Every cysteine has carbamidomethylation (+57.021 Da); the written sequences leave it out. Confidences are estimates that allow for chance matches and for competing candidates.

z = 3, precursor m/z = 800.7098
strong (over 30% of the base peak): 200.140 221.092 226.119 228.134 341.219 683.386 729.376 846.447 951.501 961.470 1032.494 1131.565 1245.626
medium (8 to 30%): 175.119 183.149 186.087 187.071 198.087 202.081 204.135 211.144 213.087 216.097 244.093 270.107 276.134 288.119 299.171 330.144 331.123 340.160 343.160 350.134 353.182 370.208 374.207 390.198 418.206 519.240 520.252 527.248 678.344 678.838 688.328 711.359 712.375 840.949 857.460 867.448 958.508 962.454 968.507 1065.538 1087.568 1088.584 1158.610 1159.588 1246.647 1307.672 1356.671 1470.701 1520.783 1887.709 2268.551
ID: YGETSNEVFQSAETKPLEGEGK
ID confidence: 99%
Molecular formula: C103H158N26O40; Monoisotopic mass: 2399.1129 Da; Backbone bonds with an ion: 12 of 21
Identified fragments: 204.135 [y2], 221.092 [b2], 244.093 [internal GEG], 270.107 [internal GET-H2O], 288.119 [internal GET], 331.123 [internal SNE], 343.160 [internal NEV], 350.134 [b3], 390.198 [y4], 519.240 [y5], 678.344 [y13-H2O(2+)], 678.838 [y13-NH3(2+)], 711.359 [y7-H2O], 729.376 [y7], 857.460 [y8], 958.508 [y9], 1087.568 [y10], 1158.610 [y11], 1245.626 [y12], 1356.671 [y13-NH3], 1520.783 [y14]

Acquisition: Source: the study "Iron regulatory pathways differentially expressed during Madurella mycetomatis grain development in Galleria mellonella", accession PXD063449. The sample material stems from Madurella mycetomatis. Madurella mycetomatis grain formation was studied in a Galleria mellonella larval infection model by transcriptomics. The sample: strain: MM55; material: mycelia; treatment: iron limitation; time: 7 days; medium: iron-deplete yeast nitrogen base with glucose and glutamine, pH 6.5; extract: SDS lysate, FASP tryptic digest. Enzyme: trypsin. Run on Q Exactive, fragmented with HCD.